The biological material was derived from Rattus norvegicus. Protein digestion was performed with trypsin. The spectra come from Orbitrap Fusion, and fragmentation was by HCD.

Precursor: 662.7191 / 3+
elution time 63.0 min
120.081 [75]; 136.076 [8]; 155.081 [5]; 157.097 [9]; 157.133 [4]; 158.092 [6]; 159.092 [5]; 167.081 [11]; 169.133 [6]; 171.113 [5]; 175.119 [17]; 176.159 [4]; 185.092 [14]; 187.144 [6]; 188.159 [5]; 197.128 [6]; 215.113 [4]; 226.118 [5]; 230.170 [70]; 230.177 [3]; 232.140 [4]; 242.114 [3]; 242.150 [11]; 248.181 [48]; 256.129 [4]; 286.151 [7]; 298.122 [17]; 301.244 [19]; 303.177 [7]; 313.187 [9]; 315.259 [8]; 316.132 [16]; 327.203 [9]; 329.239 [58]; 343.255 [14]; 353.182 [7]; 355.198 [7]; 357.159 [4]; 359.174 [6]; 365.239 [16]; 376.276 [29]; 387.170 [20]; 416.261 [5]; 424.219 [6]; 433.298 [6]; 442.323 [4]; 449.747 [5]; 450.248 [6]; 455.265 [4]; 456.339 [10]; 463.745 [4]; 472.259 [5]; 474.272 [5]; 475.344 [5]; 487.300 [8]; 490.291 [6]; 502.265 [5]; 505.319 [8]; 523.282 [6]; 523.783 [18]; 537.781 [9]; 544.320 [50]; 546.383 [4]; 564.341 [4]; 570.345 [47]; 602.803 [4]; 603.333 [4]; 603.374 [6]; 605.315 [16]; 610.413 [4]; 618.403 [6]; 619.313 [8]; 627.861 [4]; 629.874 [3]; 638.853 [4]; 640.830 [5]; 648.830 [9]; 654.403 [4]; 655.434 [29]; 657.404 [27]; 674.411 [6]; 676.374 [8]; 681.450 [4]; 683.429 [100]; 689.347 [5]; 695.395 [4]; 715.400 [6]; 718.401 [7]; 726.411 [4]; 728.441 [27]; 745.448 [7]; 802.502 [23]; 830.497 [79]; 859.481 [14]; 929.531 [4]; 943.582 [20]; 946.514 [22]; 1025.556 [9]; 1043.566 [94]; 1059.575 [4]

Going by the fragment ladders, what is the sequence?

At charge 3+, a precursor m/z of 662.7191 gives a neutral mass of 1985.135 Da.

Here is the y series, read from the C-terminus and starting from water plus a proton (19.018):
y1 175.119: +156.101 = R
y2 232.140: +57.021 = G
y3 303.177: +71.037 = A
y4 416.261: +113.084 = L/I
y5 487.300: +71.039 = A
y6 544.320: +57.020 = G
y7 657.404: +113.084 = L/I
y8 728.441: +71.037 = A
y9 859.481: +131.040 = M
y10 946.514: +87.033 = S
y11 1043.566: +97.052 = P
Subtract the last y ion from the whole peptide (MH+): 942.58 = unidentified residues

For the b series, read from the N-terminus and start from a proton (1.007):
b1 329.239: +328.232 = V with the terminal +229.16
b? 570.345: +241.106 = unidentified residues
b? 683.429: +113.084 = L/I
b? 830.497: +147.068 = F
b? 943.582: +113.085 = L/I

So far the sequence reads (+229.16)-V<gap 241.106>LFLPSMALGALAGR, with masses in place of the unread parts. L stands for leucine or isoleucine, which have the same mass.

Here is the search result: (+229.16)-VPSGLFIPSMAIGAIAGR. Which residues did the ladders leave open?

PSG weighs 241.106, for the gap of 241.106.
Its calculated mass is 1985.133 Da, and the precursor gives 1985.135.

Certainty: 0.99
Annotation: 120.081 immonium F; 157.097 PS-CO internal; 158.092 y(1)-NH3; 167.081 PS-H2O internal; 171.113 GL internal; 175.119 y(1); 185.092 PS internal; 215.113 y(2)-NH3; 230.170 intact tag; 232.140 y(2); 242.114 PSG internal; 242.150 AIG internal; 286.151 y(3)-NH3; 298.122 PSM-H2O internal; 301.244 a(1); 303.177 y(3); 313.187 AIGA internal; 316.132 PSM internal; 329.239 b(1); 355.198 PSGL internal; 387.170 PSMA internal; 416.261 y(4); 487.300 y(5); 502.265 PSGLF internal; 544.320 y(6); 570.345 b(4); 655.434 a(5); 657.404 y(7); 683.429 b(5); 728.441 y(8); 802.502 a(6); 830.497 b(6); 859.481 y(9); 943.582 b(7); 946.514 y(10); 1025.556 y(11)-H2O; 1043.566 y(11)